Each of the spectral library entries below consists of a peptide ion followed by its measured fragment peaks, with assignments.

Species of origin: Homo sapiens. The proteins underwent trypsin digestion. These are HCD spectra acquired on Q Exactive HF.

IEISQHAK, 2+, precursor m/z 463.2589
```
mz: 101.071, int: 13 = Imm-Q
mz: 102.056, int: 12 = Imm-E
mz: 110.072, int: 100 = Imm-H
mz: 112.087, int: 3
mz: 120.081, int: 8
mz: 129.066, int: 6
mz: 129.103, int: 44 = y1-H2O
mz: 130.087, int: 12 = y1-NH3
mz: 133.043, int: 9
mz: 136.076, int: 15
mz: 141.103, int: 5
mz: 143.118, int: 7
mz: 147.113, int: 17 = y1
mz: 156.077, int: 3
mz: 157.097, int: 8
mz: 159.077, int: 3
mz: 167.093, int: 16
mz: 173.129, int: 19
mz: 175.119, int: 22
mz: 187.108, int: 3
mz: 193.097, int: 8
mz: 197.128, int: 6
mz: 199.180, int: 7
mz: 201.125, int: 11 = y2-NH3
mz: 204.135, int: 23
mz: 209.103, int: 10
mz: 215.140, int: 40 = a2
mz: 218.151, int: 10 = y2
mz: 221.104, int: 3
mz: 235.083, int: 9
mz: 239.113, int: 13
mz: 243.134, int: 22 = b2
mz: 249.098, int: 6
mz: 252.109, int: 8
mz: 255.145, int: 10
mz: 258.144, int: 12
mz: 266.161, int: 11
mz: 267.109, int: 9
mz: 272.171, int: 8
mz: 304.104, int: 9
mz: 317.219, int: 3
mz: 322.116, int: 9
mz: 353.159, int: 6 = internal-SQH
mz: 355.211, int: 15 = y3
mz: 359.027, int: 10
mz: 360.030, int: 19
mz: 361.025, int: 3
mz: 373.231, int: 4
mz: 424.242, int: 14
mz: 438.245, int: 6
mz: 466.240, int: 6 = y4-NH3
mz: 537.271, int: 5
mz: 541.275, int: 7
mz: 543.327, int: 11
mz: 570.298, int: 18 = y5
mz: 610.334, int: 3
mz: 624.355, int: 14
mz: 658.357, int: 15
mz: 683.383, int: 22 = y6
mz: 787.396, int: 12
mz: 794.412, int: 3 = y7-H2O
mz: 795.424, int: 6
mz: 812.433, int: 11 = y7
mz: 813.424, int: 6
```
ID confidence: 0.99